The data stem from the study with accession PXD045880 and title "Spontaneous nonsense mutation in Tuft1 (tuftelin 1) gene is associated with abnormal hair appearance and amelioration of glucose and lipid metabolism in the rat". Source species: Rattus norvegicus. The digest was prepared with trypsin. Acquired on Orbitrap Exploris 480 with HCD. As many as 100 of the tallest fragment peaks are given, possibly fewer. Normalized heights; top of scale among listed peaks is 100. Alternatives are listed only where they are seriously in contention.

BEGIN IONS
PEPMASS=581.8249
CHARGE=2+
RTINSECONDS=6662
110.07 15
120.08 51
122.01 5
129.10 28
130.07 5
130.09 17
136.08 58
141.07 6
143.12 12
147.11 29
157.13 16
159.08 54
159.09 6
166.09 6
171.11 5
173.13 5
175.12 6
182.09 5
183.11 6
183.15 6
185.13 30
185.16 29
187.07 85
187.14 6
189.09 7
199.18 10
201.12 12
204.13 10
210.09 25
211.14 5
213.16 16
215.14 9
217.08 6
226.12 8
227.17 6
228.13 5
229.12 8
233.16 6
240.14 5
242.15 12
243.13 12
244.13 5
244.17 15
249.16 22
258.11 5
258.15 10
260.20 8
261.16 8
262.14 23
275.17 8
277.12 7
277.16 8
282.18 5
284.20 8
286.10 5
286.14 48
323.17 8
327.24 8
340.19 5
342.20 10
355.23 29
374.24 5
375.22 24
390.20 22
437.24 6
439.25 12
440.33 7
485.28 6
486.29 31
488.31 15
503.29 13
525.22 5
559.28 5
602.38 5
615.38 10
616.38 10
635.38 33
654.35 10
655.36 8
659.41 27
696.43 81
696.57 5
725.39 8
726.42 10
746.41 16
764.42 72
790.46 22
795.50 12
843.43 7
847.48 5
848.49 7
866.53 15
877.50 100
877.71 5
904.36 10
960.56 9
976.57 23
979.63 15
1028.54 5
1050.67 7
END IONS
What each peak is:
m/z 120.08: F immonium
m/z 129.10: y1-H2O
m/z 130.09: y1-NH3
m/z 147.11: y1
m/z 159.08: a2
m/z 187.07: b2
m/z 258.15: a3
m/z 262.14: y2
m/z 284.20: internal-AVI
m/z 286.14: b3
m/z 342.20: internal-VIE
m/z 374.24: internal-FLL
m/z 375.22: y3
m/z 390.20: internal-IEF
m/z 439.25: y7²⁺
m/z 488.31: y4
m/z 503.29: internal-IEFL
m/z 635.38: y5
m/z 746.41: y6-H2O
m/z 764.42: y6
m/z 877.50: y7
m/z 976.57: y8
Match: DAVIEFLLDK, high, 99%
Molecular formula: C54H87N11O17
Mass error: +6.1 ppm
Bonds covered: 8 of 9
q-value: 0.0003
Order not shown by the fragments: D1-A2